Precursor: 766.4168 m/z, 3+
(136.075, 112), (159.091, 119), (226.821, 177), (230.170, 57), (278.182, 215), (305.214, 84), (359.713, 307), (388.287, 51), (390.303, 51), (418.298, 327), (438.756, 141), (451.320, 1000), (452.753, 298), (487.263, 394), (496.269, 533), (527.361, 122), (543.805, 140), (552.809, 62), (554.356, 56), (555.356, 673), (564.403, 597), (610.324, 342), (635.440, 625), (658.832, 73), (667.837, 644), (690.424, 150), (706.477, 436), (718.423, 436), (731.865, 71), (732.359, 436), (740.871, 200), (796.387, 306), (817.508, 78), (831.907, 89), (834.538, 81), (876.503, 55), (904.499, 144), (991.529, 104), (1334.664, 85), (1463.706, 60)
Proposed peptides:
  (tmtpro)-LHYWSLDDEQAAIK(tmtpro): 0.99
Calculated monoisotopic mass: 2296.2349 Da
Precursor mass error: -2.7 ppm
Backbone bonds with an ion: 13 of 13
Fragment annotation: y1 at 451.320, y2 at 564.403, y3 at 635.440, y4 at 706.477, y5 at 834.538, b1 at 418.298, b2 at 555.356, b2^2+ at 278.182, b3 at 718.423, b3^2+ at 359.713, b4 at 904.499, b4^2+ at 452.753, b5 at 991.529, b5^2+ at 496.269, b6^2+ at 552.809, b7^2+ at 610.324, b8 at 1334.664, b8^2+ at 667.837, b9 at 1463.706, b9^2+ at 732.359, b10^2+ at 796.387, b11^2+ at 831.907, y5-NH3 at 817.508, b5-H2O^2+ at 487.263, b6-H2O^2+ at 543.805, b8-H2O^2+ at 658.832, a1 at 390.303, a2 at 527.361, a3 at 690.424, a4 at 876.503, imm Y at 136.075, imm W at 159.091, tag ion at 305.214

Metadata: Digestion enzyme: trypsin. Source instrument: Orbitrap Fusion Lumos.